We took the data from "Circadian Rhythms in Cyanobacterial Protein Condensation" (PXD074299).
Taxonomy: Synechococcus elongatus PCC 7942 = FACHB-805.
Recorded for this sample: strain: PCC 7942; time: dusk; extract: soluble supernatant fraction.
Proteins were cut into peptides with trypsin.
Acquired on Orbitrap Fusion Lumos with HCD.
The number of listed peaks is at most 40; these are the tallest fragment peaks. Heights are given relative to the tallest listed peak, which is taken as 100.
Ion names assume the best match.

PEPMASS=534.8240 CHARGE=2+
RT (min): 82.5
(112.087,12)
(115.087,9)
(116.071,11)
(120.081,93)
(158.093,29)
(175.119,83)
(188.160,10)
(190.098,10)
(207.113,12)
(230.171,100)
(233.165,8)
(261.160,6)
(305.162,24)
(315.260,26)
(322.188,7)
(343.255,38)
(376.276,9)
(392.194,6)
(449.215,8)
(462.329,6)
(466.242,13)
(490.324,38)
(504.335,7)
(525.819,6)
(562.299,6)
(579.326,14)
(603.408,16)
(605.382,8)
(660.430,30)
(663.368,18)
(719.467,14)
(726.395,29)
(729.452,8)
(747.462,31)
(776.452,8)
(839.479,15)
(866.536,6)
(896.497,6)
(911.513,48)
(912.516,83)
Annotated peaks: 175.119 y1 +R, 322.188 y2 +F, 466.242 y4 +GS, 579.326 y5 +L, 726.395 y6 +F, 343.255 b1 +(tmt)-L, 490.324 b2 +F, 603.408 b3 +L, 660.430 b4 +G, 747.462 b5 +S, 158.093 y1-NH3, 305.162 y2-NH3, 392.194 y3-NH3, 449.215 y4-NH3, 562.299 y5-NH3, 729.452 b5-H2O, 315.260 a1, 462.329 a2, 719.467 a5, 525.819 parent-H2O++, 233.165 internal FL-CO, 261.160 internal FL, 112.087 Imm-R-NH3, 120.081 Imm-F, 230.171 whole tag
Top candidate: (tmt)-LFLGSFR [very strong]
Error: +0.4 ppm | Intensity explained: 71% | Cleavages seen: 6 of 6 | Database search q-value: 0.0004 | Stretches of unproven order: none